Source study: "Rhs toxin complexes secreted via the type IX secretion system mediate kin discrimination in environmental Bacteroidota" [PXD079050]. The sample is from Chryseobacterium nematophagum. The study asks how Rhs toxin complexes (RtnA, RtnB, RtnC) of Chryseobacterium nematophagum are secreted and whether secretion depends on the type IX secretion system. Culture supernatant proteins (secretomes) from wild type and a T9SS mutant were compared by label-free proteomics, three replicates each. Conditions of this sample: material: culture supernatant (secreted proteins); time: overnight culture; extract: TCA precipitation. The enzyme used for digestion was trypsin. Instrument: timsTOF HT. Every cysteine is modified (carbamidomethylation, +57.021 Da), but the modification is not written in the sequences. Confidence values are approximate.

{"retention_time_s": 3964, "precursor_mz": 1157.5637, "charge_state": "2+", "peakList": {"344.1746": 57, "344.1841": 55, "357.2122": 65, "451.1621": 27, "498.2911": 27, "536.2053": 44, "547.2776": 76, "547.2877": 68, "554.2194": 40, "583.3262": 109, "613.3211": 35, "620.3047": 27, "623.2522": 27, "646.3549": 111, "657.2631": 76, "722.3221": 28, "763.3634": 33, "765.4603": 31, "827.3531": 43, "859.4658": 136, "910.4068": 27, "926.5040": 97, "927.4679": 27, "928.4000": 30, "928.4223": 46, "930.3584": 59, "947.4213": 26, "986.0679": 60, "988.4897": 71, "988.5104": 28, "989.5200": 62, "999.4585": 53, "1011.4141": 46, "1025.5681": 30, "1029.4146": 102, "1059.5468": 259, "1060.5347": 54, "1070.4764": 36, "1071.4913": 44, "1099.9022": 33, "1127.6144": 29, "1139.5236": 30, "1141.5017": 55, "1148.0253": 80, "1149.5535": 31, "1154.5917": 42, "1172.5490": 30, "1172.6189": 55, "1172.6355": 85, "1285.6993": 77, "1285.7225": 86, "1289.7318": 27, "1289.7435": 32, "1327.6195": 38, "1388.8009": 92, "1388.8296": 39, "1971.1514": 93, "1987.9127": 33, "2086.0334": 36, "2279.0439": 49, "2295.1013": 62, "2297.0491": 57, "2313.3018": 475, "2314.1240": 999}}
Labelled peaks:
536.2053 → b(5)-H2O
547.2877 → y(5)
554.2194 → b(5)
646.3549 → y(6)
859.4658 → y(8)
930.3584 → b(8)
988.5104 → y(9)
1011.4141 → b(9)-H2O
1029.4146 → b(9)
1059.5468 → y(10)
1172.6189 → y(11)
1285.7225 → y(12)
2314.1240 → p
Putative IDs:
1. SSDTYNDFVLLAENVVNNTAK (0.90)
Formula: C100H156N26O37 | Monoisotopic mass: 2313.1125 Da | Matched intensity: 41% | Bonds covered: 9 of 20 | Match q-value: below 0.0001 | Stretches of unproven order: S1-Y5, N6-F8, N14-V15, N17-K21